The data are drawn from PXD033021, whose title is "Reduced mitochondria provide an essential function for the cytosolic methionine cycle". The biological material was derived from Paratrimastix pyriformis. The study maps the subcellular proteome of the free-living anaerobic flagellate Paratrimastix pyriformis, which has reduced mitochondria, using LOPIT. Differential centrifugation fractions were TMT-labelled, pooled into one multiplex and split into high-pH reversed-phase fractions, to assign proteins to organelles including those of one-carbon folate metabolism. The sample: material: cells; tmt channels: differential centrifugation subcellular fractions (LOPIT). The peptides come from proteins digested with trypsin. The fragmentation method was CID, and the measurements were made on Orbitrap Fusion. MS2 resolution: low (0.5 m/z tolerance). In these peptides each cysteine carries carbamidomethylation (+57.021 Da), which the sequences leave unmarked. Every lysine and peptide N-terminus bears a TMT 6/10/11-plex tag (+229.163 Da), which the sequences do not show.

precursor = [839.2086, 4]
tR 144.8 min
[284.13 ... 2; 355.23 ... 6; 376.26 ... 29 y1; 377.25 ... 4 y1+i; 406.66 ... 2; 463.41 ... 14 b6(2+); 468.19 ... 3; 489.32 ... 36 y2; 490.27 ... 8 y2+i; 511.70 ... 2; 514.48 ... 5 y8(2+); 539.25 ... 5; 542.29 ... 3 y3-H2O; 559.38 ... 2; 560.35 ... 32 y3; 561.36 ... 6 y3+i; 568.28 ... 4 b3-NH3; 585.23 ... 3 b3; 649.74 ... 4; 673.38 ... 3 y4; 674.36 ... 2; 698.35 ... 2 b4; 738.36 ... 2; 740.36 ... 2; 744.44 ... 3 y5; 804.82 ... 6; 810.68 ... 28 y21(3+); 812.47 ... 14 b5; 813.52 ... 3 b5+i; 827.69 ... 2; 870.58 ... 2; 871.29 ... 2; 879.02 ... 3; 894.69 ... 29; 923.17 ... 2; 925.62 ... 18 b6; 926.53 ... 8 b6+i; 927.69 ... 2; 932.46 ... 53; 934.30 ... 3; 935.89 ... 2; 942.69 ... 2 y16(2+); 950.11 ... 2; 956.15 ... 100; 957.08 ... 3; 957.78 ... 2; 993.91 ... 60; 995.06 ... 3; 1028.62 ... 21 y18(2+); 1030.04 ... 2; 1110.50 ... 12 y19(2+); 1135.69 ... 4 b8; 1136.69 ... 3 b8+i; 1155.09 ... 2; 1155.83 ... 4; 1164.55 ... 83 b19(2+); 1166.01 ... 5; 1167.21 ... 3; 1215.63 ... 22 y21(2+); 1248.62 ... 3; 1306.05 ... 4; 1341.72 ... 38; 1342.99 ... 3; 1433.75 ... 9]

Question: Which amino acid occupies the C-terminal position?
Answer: The residue is lysine (K).

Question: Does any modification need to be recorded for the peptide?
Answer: The answer is no.

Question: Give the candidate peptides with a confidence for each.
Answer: LNQLNLPLYDGDYEAAHGLPADAIALK (confidence 0.99)

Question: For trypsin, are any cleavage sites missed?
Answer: Missed sites: 0.

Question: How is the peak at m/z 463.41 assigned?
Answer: That's b6(2+) at m/z 463.41, in other words the first 6 residues (LNQLNL), charge 2+.

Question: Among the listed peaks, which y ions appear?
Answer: y1, y2, y3, y4, y5, y8, y16, y18, y19 and y21.